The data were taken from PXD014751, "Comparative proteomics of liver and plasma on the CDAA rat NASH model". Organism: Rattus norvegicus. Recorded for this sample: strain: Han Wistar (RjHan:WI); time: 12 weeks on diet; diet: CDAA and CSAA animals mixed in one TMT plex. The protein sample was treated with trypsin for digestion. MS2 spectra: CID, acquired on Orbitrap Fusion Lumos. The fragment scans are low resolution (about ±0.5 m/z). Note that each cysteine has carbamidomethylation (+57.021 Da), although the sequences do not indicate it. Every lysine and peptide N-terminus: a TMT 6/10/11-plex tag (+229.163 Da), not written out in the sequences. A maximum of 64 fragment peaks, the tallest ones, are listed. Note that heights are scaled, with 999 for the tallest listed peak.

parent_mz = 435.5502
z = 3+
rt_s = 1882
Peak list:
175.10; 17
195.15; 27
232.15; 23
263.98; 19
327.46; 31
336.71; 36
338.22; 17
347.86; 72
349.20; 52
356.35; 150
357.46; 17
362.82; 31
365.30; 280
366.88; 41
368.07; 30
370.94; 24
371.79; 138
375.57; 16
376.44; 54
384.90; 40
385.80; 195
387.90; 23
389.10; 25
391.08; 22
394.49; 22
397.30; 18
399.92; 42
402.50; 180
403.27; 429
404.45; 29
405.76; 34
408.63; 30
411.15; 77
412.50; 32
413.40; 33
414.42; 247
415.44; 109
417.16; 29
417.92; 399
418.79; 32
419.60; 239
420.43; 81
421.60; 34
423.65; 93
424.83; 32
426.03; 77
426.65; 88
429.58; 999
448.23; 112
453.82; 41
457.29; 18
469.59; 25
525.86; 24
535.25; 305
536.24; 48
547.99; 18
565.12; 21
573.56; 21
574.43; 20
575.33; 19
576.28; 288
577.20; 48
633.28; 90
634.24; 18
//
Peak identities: y3 = 349.20 | y4 = 448.23 | y5 = 535.25 | y6(2+) = 336.71 | y7(2+) = 365.30 | b4 = 576.28 | b5 = 633.28 | b6(2+) = 385.80 | y7-H2O(2+) or b2-H2O = 356.35 | y5 isotope = 536.24 | b4 isotope = 577.20 | b5 isotope = 634.24
Suggested sequence: SGSDGHSVSSR (0.98)
Modified residues: only the fixed ones; Molecular formula: C48[13C]4H86N17[15N]O21; Error: -2.4 ppm; Explained intensity: 28%; Precursor neutral mass: 1303.629 Da; Termini: one end was not made by the enzyme